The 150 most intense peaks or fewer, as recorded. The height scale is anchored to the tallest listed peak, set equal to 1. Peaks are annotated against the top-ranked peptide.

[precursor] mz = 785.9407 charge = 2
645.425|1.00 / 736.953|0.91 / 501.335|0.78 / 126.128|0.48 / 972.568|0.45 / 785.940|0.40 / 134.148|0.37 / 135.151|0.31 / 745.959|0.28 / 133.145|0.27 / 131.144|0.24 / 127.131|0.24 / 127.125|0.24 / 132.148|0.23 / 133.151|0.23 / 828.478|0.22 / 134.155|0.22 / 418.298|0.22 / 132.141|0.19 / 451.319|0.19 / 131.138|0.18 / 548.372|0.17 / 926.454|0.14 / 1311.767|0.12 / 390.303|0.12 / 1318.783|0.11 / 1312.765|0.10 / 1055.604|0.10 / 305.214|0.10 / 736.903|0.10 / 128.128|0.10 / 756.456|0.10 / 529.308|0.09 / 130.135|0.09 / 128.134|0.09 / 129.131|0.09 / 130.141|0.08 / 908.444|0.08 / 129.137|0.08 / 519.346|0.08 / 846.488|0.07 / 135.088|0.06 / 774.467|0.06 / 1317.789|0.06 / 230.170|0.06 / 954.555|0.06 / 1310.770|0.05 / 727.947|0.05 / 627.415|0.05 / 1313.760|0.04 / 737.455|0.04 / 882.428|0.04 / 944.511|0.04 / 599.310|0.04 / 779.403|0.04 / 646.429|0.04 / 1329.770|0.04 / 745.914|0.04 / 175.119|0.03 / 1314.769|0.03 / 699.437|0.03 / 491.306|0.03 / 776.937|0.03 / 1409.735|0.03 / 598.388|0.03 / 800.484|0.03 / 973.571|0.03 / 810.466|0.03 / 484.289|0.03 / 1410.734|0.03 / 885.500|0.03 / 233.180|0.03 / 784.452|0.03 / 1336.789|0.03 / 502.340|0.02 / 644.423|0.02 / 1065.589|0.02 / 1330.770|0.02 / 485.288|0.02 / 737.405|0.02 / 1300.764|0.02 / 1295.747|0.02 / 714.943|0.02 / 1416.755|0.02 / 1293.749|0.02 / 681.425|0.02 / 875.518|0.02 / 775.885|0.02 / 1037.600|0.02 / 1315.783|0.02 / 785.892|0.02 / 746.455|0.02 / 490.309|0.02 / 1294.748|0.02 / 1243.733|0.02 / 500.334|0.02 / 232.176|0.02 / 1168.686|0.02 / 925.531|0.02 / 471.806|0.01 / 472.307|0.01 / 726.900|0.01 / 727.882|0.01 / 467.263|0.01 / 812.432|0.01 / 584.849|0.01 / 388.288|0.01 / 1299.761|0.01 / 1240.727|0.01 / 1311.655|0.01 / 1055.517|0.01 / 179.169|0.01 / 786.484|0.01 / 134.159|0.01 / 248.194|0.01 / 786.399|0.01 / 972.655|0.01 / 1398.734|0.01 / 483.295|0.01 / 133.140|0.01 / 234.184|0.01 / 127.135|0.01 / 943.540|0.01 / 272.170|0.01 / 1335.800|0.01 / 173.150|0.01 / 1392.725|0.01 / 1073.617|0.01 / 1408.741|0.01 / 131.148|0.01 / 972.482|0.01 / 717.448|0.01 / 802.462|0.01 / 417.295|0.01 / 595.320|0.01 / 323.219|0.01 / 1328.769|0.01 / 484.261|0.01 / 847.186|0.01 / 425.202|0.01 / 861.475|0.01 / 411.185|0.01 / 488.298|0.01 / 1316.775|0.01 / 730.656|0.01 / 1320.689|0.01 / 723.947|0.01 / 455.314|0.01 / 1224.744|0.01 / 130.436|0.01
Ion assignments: 451.319 = y1, 548.372 = y2, 645.425 = y3, 774.467 = y4, 875.518 = y5, 972.568 = y6, 418.298 = b1, 599.310 = b2, 926.454 = b5, 627.415 = y3-18, 756.456 = y4-18, 954.555 = y6-18, 1055.604 = y7-98, 501.335 = b2-98, 598.388 = b3-98, 699.437 = b4-98, 779.403 = b4-18, 828.478 = b5-98, 908.444 = b5-18, 925.531 = b6-98, 390.303 = a1, 736.953 = p-98^2, 776.937 = p-18^2, 785.940 = p^2, 425.202 = internal-PTEP, 305.214 = tag ion, 126.128 = reporter, 127.125 = reporter, 127.131 = reporter, 127.135 = reporter, 128.128 = reporter, 128.134 = reporter, 129.131 = reporter, 129.137 = reporter, 130.135 = reporter, 130.141 = reporter, 131.138 = reporter, 131.144 = reporter, 131.148 = reporter, 132.141 = reporter, 132.148 = reporter, 133.140 = reporter, 133.145 = reporter, 133.151 = reporter, 134.148 = reporter, 134.155 = reporter, 134.159 = reporter, 135.151 = reporter, 502.340 = b2-98+i, 646.429 = y3+i, 737.455 = p-98^2+i, 973.571 = y6+i
Peptide call: (+304.21)-IT(+79.97)PTEPPK(+304.21) - 99%
Molecular formula: C56[13C]14H118N11[15N]4O22P
Theoretical neutral mass: 1569.8665 Da
Intensity explained: 77%
Taxon: Homo sapiens
Precursor neutral mass: 1569.867 Da
Stretches of unproven order: none

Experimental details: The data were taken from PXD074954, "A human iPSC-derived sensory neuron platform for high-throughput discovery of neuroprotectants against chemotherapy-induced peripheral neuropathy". In terms of species, the sample is from Homo sapiens. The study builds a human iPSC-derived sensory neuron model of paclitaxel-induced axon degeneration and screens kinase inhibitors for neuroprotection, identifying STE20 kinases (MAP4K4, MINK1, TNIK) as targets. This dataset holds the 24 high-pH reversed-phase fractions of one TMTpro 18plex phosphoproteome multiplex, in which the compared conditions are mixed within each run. SDS lysis, reduction/alkylation, methanol/chloroform precipitation, Lys-C/trypsin digestion, Fe-NTA phosphopeptide enrichment, TMTpro 18plex labelling, high-pH reversed-phase fractionation into 24 fractions, LC-MS/MS on Orbitrap Ascend. Sample conditions: run type: fraction series; extract: Fe-NTA phosphopeptide enrichment; fraction: 6. The proteins had been digested by trypsin. The instrument in this experiment was Orbitrap Ascend; ions were fragmented by HCD.